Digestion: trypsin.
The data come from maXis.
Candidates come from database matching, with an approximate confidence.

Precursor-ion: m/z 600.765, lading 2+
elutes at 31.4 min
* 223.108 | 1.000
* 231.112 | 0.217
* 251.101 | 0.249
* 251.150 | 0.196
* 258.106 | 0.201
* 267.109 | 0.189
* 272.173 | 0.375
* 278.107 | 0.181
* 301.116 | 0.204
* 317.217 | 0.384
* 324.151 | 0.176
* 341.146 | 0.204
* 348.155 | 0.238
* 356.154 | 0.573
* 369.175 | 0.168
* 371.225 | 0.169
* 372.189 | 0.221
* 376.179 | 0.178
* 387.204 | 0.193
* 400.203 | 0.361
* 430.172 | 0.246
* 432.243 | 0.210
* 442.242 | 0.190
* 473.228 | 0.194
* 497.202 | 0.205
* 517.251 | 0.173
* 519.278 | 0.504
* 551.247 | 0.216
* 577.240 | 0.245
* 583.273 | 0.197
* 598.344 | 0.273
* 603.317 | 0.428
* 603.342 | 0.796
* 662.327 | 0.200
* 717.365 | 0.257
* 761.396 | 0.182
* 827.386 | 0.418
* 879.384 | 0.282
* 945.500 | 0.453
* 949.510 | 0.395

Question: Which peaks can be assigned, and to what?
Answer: 317.217 is y(3)+ | 432.243 is y(4)+ | 519.278 is y(5)+ | 879.384 is y(8)+ | 251.101 is b(2)+ | 223.108 is a(2)+ | 301.116 is internal-ADN

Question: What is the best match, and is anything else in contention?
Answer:
  SYADNMSDIGK - 99%

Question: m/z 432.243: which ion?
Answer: m/z: 432.243 | Ion: y(4)+ | Description: the last 4 residues (DIGK), charge 1+

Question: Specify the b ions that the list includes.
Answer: b2.